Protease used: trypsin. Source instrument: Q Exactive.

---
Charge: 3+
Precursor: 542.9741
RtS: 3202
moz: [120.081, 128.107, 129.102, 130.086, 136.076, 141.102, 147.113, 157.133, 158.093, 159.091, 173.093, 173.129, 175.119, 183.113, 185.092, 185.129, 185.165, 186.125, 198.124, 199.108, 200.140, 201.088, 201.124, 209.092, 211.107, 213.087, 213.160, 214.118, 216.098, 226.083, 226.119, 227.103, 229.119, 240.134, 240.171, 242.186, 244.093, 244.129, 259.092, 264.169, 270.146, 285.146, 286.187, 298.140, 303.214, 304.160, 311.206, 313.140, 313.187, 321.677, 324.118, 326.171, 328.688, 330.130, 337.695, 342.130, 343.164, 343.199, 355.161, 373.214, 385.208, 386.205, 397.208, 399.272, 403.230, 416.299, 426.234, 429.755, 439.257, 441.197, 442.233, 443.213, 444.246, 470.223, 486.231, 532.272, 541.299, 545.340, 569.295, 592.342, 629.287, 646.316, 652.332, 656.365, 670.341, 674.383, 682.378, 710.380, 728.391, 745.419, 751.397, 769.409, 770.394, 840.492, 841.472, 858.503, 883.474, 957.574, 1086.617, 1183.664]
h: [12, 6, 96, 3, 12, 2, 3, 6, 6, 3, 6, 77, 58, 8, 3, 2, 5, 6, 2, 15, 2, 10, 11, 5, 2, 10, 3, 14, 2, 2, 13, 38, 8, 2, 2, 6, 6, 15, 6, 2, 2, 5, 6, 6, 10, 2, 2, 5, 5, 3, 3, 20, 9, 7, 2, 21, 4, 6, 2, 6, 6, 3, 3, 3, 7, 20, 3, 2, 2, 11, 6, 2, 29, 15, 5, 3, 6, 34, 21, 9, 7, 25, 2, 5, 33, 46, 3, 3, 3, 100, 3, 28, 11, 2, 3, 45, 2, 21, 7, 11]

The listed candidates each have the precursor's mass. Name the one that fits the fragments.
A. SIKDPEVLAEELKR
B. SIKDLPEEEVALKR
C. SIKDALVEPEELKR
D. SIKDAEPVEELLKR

Answer: A
Matched b and y ions: 20 for A, 7 for B, 10 for C and 7 for D.

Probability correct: 99%
Matched peaks: internal LA-CO 157.133; y1-NH3 158.093; internal AE-CO 173.093; a2 173.129; y1 175.119; b2-H2O 183.113; internal DP-CO 185.092; internal LA 185.129; internal VL-CO 185.165; internal PE-CO 199.108; y3-NH3^2 200.140; internal AE 201.088; b2 201.124; internal PE-H2O 209.092; internal EV-H2O 211.107; internal DP 213.087; internal VL 213.160; internal PE 227.103; internal EV 229.119; internal IK 242.186; internal KD 244.129; internal EE 259.092; y4-H2O^2 264.169; y2-NH3 286.187; y2 303.214; b3-H2O 311.206; internal DPE-H2O 324.118; internal PEV 326.171; y5-H2O^2 328.688; internal AEE 330.130; y5^2 337.695; internal DPE 342.130; y6^2 373.214; b7^2 385.208; y3-NH3 399.272; y3 416.299; b4-H2O 426.234; y7^2 429.755; internal PEVL 439.257; internal DPEV 441.197; internal LAEE 443.213; b4 444.246; internal KDPE 470.223; b5 541.299; y4 545.340; y10^2 592.342; b6-H2O 652.332; b6 670.341; y5 674.383; y6-NH3 728.391; y6 745.419; b7-H2O 751.397; b7 769.409; y7-H2O 840.492; y7-NH3 841.472; y7 858.503; y8 957.574; y9 1086.617; y10 1183.664
Probable second peptide in the scan: NKENIGNLVNEVER/3 at m/z 543.29, with y2 304.160; y3 403.230; b4 486.231; y4 532.272; y5 646.316